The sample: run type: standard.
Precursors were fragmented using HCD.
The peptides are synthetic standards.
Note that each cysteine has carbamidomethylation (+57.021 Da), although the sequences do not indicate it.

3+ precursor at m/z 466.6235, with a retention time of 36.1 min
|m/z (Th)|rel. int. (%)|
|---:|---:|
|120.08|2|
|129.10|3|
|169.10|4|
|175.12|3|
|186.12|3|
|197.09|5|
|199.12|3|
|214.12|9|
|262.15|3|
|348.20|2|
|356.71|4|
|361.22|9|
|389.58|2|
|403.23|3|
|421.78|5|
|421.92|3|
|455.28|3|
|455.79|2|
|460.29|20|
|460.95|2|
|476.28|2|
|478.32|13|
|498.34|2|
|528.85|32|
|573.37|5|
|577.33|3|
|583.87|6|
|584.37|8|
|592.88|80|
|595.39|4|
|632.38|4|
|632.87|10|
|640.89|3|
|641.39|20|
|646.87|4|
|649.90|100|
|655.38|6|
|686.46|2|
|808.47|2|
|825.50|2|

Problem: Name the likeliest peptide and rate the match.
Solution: VNQTLRILVVSR, 99%

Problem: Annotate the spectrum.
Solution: 175.12 = y1, 186.12 = a2, 197.09 = b2-17, 214.12 = b2, 262.15 = y2, 348.20 = b6-17^2+, 356.71 = b6^2+, 361.22 = y3, 421.78 = y7^2+, 460.29 = y4, 460.95 = precursor-17^3+, 478.32 = y8^2+, 528.85 = y9^2+, 573.37 = y5, 583.87 = y10-18^2+, 584.37 = y10-17^2+, 592.88 = y10^2+, 640.89 = y11-18^2+, 641.39 = y11-17^2+, 649.90 = y11^2+, 686.46 = y6, 808.47 = b7-17, 825.50 = b7

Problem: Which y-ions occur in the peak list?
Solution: y1, y2, y3, y4, y5, y6, y7, y8, y9, y10 and y11.

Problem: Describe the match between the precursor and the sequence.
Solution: Compared with the calculated m/z (466.6244), the error amounts to -2.0 ppm.

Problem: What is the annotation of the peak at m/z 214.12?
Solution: Ion: b2. m/z: 214.12. Corresponds to the first 2 residues (VN), charge 1+.